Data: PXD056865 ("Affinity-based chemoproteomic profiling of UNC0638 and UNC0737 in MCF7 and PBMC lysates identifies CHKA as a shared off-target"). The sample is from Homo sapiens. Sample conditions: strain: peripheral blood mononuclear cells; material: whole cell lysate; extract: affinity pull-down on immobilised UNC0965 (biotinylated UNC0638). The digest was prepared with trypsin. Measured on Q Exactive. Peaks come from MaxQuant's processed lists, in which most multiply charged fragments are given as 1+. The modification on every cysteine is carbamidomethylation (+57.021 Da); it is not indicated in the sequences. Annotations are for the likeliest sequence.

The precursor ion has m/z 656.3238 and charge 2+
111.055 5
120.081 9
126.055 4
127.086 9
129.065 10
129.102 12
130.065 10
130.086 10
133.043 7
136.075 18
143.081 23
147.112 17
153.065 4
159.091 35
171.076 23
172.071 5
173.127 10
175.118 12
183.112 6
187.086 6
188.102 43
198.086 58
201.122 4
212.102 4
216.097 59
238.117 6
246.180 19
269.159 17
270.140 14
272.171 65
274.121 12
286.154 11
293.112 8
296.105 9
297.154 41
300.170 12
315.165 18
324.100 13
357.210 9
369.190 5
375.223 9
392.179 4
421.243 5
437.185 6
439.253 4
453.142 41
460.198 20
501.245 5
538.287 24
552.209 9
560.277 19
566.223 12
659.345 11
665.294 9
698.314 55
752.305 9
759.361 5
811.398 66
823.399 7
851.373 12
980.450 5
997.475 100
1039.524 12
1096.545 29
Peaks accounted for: 147.112 y1 +K | 246.180 y2 +V | 375.223 y3 +E | 538.287 y4 +Y | 698.314 y5 +C | 811.398 y6 +L | 997.475 y7 +W | 1096.545 y8 +V | 216.097 b2 +NT | 315.165 b3 +V | 501.245 b4 +W | 129.102 y1-H2O | 130.086 y1-NH3 | 357.210 y3-H2O | 980.450 y7-NH3 | 198.086 b2-H2O | 297.154 b3-H2O | 188.102 a2 | 173.127 internal-TV-CO | 183.112 internal-TV-H2O | 201.122 internal-TV | 274.121 internal-LC | 286.154 internal-VW | 293.112 internal-YE | 296.105 internal-CY-CO | 300.170 internal-WL | 324.100 internal-CY | 392.179 internal-YEV | 437.185 internal-LCY | 453.142 internal-CYE | 460.198 internal-WLC | 552.209 internal-CYEV | 566.223 internal-LCYE | 133.043 Imm-C(cam) | 136.075 Imm-Y | 159.091 Imm-W
Proposed peptide: NTVWLCYEVK (99%)
Molecular formula: C60H90N14O17S
Calculated monoisotopic mass: 1310.6329 Da
Precursor error: +0.1 ppm
Explained intensity: 72%
Bond coverage: 8 of 9
Order not fixed by the main ion series: N1-T2